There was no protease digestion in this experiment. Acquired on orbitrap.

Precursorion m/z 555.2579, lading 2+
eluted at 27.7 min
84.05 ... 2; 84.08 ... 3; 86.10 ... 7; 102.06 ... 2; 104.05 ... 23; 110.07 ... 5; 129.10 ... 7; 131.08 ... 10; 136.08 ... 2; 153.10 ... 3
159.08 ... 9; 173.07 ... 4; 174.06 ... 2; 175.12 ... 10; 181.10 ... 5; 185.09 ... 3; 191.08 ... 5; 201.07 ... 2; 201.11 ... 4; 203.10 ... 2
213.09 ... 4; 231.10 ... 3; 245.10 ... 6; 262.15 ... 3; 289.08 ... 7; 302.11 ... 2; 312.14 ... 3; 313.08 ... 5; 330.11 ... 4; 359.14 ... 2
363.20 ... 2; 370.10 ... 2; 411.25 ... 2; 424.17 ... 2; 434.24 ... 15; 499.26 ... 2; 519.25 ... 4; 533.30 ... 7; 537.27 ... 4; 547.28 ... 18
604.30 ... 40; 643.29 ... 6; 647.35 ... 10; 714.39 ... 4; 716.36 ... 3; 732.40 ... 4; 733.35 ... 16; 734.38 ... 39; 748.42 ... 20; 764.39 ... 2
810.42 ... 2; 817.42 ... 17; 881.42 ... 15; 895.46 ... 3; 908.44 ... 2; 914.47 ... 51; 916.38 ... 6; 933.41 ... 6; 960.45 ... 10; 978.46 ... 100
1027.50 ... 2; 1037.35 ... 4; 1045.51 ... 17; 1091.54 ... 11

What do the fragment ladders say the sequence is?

The precursor at m/z 555.2579 with charge 2+ has a neutral mass of 1108.501 Da.

y-ion series, C-terminus onward, starting at 19.018 (water plus a proton):
y1 175.12: +156.10 = R
y 434.24: +259.12 = a gap that could be C + R, or K + M
y 533.30: +99.06 = V
y 647.35: +114.05 = N
y 734.38: +87.03 = S
y 881.42: +147.04 = M(+15.99)
y 978.46: +97.04 = P
MH+ - last y ion: 131.05 = M

Sequence with mass gaps: MPM(ox)SNV[259.12]R.

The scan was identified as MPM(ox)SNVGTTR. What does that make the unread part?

259.12: GTT, 259.117 by calculation
Calculated mass 1108.501 Da; observed 1108.501 Da.

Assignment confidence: 98%
Labelled peaks:
104.05: imm M
175.12: y1
201.11: a2
312.14: b3-CH4SO
434.24: y4
533.30: y5
647.35: y6
716.36: y7-H2O
734.38: y7
817.42: y8-CH4SO
881.42: y8
914.47: y9-CH4SO
960.45: y9-H2O
978.46: y9